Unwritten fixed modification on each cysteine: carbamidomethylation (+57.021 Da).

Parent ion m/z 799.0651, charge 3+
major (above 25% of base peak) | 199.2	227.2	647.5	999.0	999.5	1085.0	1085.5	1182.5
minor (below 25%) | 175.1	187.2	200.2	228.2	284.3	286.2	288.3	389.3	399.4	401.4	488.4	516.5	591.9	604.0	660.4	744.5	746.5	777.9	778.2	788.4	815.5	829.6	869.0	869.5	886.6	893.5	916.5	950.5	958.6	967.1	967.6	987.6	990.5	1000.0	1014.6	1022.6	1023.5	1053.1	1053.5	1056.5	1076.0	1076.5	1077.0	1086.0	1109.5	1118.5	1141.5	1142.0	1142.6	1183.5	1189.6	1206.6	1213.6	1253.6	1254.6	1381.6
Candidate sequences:
* IIGDPYKVQQACEM[+15.9949]VMDILR, 99%
Mods: oxidation on M14 | Monoisotopic mass: 2394.1746 Da | Mass error: -0.5 ppm | Explained intensity: 57% | Taxon: Homo sapiens | Residues whose order the peaks leave open: K7-V8
Ions assigned: 175.1 y1; 199.2 a2; 227.2 b2; 284.3 b3; 288.3 y2; 399.4 b4; 401.4 y3; 516.5 y4; 591.9 y9^2+; 647.5 y5; 746.5 y6; 869.0 y14^2+; 886.6 b8; 893.5 y7; 950.5 y15^2+; 999.0 y16^2+; 1014.6 b9; 1022.6 y8; 1023.5 y8 isotope; 1056.5 y17^2+; 1085.0 y18^2+; 1141.5 y19^2+; 1182.5 y9; 1183.5 y9 isotope; 1213.6 b11; 1253.6 y10; 1254.6 y10 isotope; 1381.6 y11

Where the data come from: Species: Homo sapiens. Proteins were proteolysed with trypsin. The instrument in this experiment was Orbitrap Fusion Lumos; ions were fragmented by HCD. Fragment masses are of low resolution, good to about 0.5 m/z.